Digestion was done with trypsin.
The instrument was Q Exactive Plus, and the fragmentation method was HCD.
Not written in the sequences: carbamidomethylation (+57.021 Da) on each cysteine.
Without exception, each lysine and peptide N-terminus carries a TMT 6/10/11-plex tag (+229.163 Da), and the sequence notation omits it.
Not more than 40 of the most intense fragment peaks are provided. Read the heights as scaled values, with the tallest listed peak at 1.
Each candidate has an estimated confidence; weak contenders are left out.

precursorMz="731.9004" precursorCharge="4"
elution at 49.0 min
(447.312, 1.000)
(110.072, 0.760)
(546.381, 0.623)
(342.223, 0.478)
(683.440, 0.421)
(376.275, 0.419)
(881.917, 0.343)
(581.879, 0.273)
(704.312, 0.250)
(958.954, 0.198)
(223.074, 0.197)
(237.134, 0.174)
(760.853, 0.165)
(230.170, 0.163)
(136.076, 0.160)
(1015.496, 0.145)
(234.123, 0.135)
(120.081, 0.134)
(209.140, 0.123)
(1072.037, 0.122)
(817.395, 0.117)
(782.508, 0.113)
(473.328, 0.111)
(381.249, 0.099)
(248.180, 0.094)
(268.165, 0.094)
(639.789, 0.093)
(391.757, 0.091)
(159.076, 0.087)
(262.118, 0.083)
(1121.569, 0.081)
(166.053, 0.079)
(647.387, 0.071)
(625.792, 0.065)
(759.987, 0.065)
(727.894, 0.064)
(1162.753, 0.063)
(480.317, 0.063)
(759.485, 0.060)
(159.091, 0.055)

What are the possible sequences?
NFGEWDYHEILEPGILVHVAK (near certain, 99%)

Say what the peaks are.
- 110.07: imm(H)
- 120.08: imm(F)
- 136.08: imm(Y)
- 159.09: imm(W)
- 209.14: int VH-CO
- 230.17: cleaved tag
- 237.13: int VH
- 268.17: int PGI
- 342.22: y4 2+
- 376.28: y1
- 381.25: int PGIL
- 391.76: y5 2+
- 447.31: y2
- 480.32: int PGILV
- 546.38: y3
- 581.88: y9 2+
- 639.79: b8 2+
- 683.44: y4
- 704.31: b9 2+
- 759.49: y12 2+
- 759.99: y12 2+ M+1
- 760.85: b10 2+
- 782.51: y5
- 817.40: b11 2+
- 881.92: b12 2+
- 958.95: b14 2+
- 1015.50: b15 2+
- 1072.04: b16 2+
- 1121.57: b17 2+
- 1162.75: y9